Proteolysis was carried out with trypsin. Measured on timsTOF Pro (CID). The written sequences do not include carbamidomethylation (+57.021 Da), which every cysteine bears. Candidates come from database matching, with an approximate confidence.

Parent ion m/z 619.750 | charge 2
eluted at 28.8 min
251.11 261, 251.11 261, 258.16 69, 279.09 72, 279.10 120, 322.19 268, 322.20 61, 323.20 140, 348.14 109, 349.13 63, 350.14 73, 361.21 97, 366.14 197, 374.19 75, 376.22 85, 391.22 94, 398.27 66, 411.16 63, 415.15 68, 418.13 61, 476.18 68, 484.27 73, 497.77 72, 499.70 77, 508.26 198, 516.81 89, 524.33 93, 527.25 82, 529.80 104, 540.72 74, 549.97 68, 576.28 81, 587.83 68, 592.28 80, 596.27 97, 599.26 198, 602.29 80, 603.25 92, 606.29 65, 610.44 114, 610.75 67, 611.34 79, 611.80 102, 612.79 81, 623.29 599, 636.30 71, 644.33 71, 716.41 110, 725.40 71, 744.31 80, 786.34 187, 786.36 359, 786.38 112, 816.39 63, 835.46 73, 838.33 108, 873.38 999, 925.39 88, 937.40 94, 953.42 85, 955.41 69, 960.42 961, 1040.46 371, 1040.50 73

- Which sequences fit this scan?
  DYSSYDADFR
Match probability: 99%

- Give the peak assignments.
  322.19 = y2, 508.26 = y4, 623.29 = y5, 786.34 = y6, 873.38 = y7, 960.42 = y8, 279.09 = b2, 366.14 = b3, 251.11 = a2, 610.75 = precursor-H2O^2, 350.14 = internal YDA

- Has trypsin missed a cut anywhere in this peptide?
  No, none.

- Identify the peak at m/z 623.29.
  The peak at m/z 623.29 is the ion y5, which here means the last 5 residues (DADFR), charge 1+.